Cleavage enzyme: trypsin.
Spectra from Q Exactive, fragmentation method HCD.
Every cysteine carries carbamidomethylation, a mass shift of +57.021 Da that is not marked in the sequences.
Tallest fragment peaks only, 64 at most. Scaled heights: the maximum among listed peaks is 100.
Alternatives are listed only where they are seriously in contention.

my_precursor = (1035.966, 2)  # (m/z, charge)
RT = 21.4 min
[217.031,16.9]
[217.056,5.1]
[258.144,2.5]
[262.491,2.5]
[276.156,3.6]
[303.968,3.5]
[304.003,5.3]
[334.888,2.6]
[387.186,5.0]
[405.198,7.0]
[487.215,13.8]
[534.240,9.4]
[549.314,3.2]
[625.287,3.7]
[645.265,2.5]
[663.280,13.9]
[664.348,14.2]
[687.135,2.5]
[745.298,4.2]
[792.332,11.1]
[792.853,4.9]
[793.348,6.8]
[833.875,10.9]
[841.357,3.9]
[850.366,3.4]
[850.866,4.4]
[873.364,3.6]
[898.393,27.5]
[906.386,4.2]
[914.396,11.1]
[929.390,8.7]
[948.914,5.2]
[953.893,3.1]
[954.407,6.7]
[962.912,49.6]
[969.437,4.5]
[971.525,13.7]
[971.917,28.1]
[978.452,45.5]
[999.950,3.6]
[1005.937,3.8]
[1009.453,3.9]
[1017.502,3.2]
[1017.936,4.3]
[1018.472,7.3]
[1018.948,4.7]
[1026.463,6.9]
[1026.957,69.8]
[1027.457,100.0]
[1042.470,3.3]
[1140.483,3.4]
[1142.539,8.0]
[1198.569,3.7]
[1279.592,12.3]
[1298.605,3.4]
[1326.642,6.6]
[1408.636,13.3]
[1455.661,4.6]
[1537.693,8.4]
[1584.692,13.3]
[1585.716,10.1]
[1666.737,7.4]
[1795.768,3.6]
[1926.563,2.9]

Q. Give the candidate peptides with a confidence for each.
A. DKQDEEQRLHEEEEEK, probability 99%

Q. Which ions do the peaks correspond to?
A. y2-H2O (258.14) | y2 (276.16) | y3-H2O (387.19) | y3 (405.20) | b4 (487.22) | y4 (534.24) | y5-H2O (645.27) | y5 (663.28) | b6 (745.30) | y6 (792.33) | y12^2 (792.85) | y12^2 isotope (793.35) | b13^2 (833.88) | y13-H2O^2 (841.36) | y13^2 (850.37) | y13^2 isotope (850.87) | b7 (873.36) | b14^2 (898.39) | y14^2 (914.40) | y7 (929.39) | b15-H2O^2 (953.89) | b15-NH3^2 (954.41) | b15^2 (962.91) | y15-H2O^2 (969.44) | y15^2 (978.45) | parent-H2O^2 (1026.96) | parent-NH3^2 (1027.46) | y8 (1042.47) | b9 (1142.54) | y9 (1198.57) | b10 (1279.59) | y10 (1326.64) | b11 (1408.64) | y11 (1455.66) | b12 (1537.69) | y12 (1584.69) | b13 (1666.74) | b14 (1795.77)

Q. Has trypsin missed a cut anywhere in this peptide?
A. Total missed: 2 (after K2 and R8).

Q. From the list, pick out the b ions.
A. b4, b6, b7, b9, b10, b11, b12, b13, b14 and b15.

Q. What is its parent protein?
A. Calreticulin (CALR, P52193), residues 359 to 374.